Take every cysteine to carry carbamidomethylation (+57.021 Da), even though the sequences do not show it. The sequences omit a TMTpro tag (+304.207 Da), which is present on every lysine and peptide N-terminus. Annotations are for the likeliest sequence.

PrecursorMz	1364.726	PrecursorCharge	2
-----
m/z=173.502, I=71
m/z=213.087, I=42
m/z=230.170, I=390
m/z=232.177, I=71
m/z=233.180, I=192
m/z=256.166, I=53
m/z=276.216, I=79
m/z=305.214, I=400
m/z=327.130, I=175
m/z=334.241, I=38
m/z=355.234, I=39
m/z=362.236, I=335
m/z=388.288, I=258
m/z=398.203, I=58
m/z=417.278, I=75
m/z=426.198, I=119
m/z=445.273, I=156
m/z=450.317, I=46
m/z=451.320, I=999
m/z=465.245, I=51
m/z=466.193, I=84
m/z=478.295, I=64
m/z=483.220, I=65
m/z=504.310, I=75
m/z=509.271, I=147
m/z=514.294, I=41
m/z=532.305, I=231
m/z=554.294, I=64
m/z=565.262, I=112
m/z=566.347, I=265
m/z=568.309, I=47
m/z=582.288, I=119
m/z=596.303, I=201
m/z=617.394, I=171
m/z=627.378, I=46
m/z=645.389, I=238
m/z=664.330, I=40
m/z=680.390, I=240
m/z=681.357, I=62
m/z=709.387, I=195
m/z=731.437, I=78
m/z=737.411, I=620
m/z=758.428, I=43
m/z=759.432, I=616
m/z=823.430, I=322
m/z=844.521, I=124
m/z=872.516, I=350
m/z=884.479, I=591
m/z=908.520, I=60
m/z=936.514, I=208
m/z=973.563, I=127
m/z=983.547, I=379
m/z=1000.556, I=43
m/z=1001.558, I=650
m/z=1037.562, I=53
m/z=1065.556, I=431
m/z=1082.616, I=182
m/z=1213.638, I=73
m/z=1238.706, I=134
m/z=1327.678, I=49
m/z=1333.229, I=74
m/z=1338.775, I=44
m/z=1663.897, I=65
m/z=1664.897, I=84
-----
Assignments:
451.320 y1
566.347 y2
680.390 y3
737.411 y4
884.479 y5
983.547 y6
1082.616 y7
1238.706 y9
1663.897 y13
362.236 b1
509.271 b2
596.303 b3
709.387 b4
823.430 b5
936.514 b6
1065.556 b7
445.273 b2-64
532.305 b3-64
645.389 b4-64
759.432 b5-64
872.516 b6-64
1001.558 b7-64
1213.638 b9-64
1327.678 b10-64
334.241 a1
568.309 a3
908.520 a6
1037.562 a7
213.087 int(PD)
256.166 int(VGV)
327.130 int(PDN)
355.234 int(VGVV)
426.198 int(PDNV)
483.220 int(PDNVG)
582.288 int(PDNVGV)
305.214 cleaved tag
1664.897 y13+i
Rank 1: GM(ox)SLNLEPDNVGVVVFGNDK
Estimated confidence: confident
Lower-ranked matches: none close
Chemical formula: C107[13C]14H196N26[15N]4O38S
Calculated mass: 2727.4399 Da
Matched intensity: 78%
Bond coverage: 15 of 19
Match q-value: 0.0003
Precursor neutral mass: 2727.437 Da
Order not shown by the fragments: P8-V11, G12-V13

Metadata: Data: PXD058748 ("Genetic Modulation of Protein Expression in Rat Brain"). The sample analysed here came from Rattus norvegicus. Sample conditions: material: whole brain. Protease used: trypsin. Instrument and fragmentation method: Orbitrap Fusion, HCD.